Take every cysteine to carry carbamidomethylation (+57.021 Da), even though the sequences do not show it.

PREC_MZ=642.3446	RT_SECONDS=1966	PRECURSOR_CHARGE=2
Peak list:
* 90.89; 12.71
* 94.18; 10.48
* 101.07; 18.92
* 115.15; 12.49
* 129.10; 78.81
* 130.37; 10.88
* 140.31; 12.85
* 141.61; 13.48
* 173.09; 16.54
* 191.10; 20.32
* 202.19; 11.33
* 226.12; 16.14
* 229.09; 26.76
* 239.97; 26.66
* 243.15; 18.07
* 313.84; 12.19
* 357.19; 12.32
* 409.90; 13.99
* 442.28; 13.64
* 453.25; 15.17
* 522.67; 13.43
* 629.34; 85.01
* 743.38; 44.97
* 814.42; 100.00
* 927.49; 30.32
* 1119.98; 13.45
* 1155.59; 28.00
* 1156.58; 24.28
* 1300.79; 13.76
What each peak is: 629.34 = y6, 743.38 = y7, 814.42 = y8, 1155.59 = y11, 243.15 = b2, 357.19 = b3, 226.12 = b2-NH3, 453.25 = b4-NH3, 229.09 = internal NN
ID: KNNIANPVSNGR (confidence 0.99)
Formula: C52H90N20O18
Precursor error: +0.4 ppm
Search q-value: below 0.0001
Measured neutral mass: 1282.675 Da
Residues the ladder does not order: P7-R12

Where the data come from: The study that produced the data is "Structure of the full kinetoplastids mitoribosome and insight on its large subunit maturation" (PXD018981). Species listed for the study: Leishmania tarentolae and Trypanosoma cruzi cruzi. Proteins were proteolysed with trypsin. MS used: Q Exactive.